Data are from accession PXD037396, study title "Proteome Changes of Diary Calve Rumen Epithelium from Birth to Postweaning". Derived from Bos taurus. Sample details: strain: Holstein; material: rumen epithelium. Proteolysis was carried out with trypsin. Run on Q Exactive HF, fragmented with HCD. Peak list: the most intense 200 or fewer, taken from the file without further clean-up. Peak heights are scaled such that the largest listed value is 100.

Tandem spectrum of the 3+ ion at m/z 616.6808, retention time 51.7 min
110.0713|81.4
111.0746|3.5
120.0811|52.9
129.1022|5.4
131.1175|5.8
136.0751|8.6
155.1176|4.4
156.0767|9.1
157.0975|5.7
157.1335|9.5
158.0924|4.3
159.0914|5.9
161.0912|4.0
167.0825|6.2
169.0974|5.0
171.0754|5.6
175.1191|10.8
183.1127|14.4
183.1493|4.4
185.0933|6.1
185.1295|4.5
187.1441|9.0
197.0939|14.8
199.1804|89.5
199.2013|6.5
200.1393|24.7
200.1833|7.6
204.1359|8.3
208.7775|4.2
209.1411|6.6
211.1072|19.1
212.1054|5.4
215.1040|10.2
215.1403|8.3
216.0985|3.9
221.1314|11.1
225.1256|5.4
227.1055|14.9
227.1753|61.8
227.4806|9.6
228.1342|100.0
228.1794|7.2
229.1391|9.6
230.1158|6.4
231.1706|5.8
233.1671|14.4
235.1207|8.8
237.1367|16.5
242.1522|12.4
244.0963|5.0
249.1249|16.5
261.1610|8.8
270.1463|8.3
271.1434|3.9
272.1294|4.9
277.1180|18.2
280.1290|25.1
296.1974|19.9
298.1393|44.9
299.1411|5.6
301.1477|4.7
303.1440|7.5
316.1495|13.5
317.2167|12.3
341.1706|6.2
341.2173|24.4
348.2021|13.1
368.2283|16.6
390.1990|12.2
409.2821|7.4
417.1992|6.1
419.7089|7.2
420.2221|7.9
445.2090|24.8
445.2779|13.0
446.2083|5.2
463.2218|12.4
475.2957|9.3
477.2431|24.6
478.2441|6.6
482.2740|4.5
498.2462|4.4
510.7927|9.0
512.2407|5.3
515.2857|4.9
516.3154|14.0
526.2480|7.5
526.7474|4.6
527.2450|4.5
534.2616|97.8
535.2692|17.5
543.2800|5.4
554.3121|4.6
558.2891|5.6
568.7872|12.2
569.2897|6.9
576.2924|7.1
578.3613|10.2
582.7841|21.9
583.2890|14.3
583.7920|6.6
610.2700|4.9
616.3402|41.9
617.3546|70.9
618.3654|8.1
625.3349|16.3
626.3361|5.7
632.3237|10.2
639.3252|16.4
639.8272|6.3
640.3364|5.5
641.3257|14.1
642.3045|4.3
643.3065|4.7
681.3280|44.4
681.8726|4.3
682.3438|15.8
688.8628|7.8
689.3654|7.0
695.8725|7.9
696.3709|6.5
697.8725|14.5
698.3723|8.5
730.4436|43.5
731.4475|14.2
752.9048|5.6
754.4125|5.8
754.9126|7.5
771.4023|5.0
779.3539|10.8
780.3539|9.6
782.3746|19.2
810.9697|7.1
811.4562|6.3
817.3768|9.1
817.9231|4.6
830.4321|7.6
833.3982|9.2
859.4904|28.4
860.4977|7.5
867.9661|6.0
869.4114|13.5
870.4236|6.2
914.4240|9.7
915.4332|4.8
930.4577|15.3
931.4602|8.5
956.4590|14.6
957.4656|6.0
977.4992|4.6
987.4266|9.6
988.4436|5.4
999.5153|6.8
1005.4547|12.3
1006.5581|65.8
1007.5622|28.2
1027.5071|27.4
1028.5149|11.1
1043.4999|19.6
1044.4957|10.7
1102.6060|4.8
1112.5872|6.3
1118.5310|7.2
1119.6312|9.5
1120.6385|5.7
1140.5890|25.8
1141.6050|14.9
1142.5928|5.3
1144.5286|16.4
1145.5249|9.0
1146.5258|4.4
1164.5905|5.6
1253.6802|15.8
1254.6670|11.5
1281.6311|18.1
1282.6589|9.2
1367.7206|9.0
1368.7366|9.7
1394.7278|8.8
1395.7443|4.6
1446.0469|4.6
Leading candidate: INIILSETDRDPLHVI (very likely, 90%)
Modified residues: none | Monoisotopic mass: 1847.0153 Da | Precursor error: +2.9 ppm | Share of listed intensity explained: 17% | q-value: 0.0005 | Protein match: NIF3-like protein 1 (NIF3L1, Q05B89) | Location: 362-377 | Observed mass: 1847.021 Da | Order not shown by the fragments: S6-D11, V15-I16
Ion assignments: {"231.1706": "y2", "368.2283": "y3", "578.3613": "y5", "1281.6311": "y11", "641.3257": "y11 2+", "1394.7278": "y12", "697.8725": "y12 2+", "754.4125": "y13 2+", "867.9661": "y15 2+", "228.1342": "b2", "341.2173": "b3", "1367.7206": "b12", "632.3237": "y11-H2O 2+", "688.8628": "y12-H2O 2+", "211.1072": "b2-NH3", "200.1393": "a2", "110.0713": "imm H", "111.0746": "imm H M+1", "229.1391": "b2 M+1", "689.3654": "y12-H2O 2+ M+1", "698.3723": "y12 2+ M+1", "754.9126": "y13 2+ M+1"}
Likely interfering peptide: ILFEITAGALGK (2+), giving y2 204.1359, b2 227.1753, y3 317.2167, y5 445.2779, y6 516.3154, y8 730.4436, y9 859.4904, y10 1006.5581